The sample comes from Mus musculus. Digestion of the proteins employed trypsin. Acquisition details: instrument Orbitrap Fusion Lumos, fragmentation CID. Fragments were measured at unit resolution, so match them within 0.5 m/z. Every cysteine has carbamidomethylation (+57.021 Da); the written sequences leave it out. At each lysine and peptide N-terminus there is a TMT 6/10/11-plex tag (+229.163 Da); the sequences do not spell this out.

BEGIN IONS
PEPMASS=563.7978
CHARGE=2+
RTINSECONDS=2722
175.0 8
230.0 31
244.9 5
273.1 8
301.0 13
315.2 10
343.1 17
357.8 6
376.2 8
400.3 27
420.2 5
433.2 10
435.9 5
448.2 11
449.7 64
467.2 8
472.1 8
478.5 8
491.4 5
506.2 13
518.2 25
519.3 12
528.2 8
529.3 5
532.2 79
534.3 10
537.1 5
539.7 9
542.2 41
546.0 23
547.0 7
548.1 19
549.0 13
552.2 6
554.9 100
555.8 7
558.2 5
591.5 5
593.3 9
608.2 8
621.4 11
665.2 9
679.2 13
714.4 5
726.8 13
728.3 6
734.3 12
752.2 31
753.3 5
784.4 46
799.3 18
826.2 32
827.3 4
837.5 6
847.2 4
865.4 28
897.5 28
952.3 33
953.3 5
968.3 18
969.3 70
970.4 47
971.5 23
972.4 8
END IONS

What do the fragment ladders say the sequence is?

Precursor: m/z 563.7978; charge: 2+; neutral mass: 1125.581 Da.

y series (read from the C-terminus; start 19.018, water plus a proton):
y1 175.0: +156.0 = R
y? 679.2: +504.2 = a gap consistent with F + K(+229.16), or K(+229.16) + M(+15.99)
y? 826.2: +147.0 = F
Beyond the last y ion, up to the whole peptide (MH+): 300.4 = A with the terminal +229.16

b ladder (N-terminus first), start = proton (1.007):
b1 301.0: +300.0 = A with the terminal +229.16
b2 448.2: +147.2 = F
b3 608.2: +160.0 = C(+57.02)
b4 665.2: +57.0 = G
b5 752.2: +87.0 = S
b6 865.4: +113.2 = L/I
b7 952.3: +86.9 = S
What is left from the last b ion to MH+ less water: 156.3 = R

The matched sequence, AFCGSLSR, has a theoretical mass of 1125.580 Da. The mass differences alone cannot distinguish L from I.

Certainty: very high
Peak annotations:
ion	m/z
y1	175.0
y6	679.2
y7	826.2
b1	301.0
b2	448.2
b3	608.2
b4	665.2
b5	752.2
b6	865.4
b7	952.3
y2-17	244.9
a1	273.1
a2	420.2
precursor-18^2+	554.9
b5 13C	753.3
y7 13C	827.3
b7 13C	953.3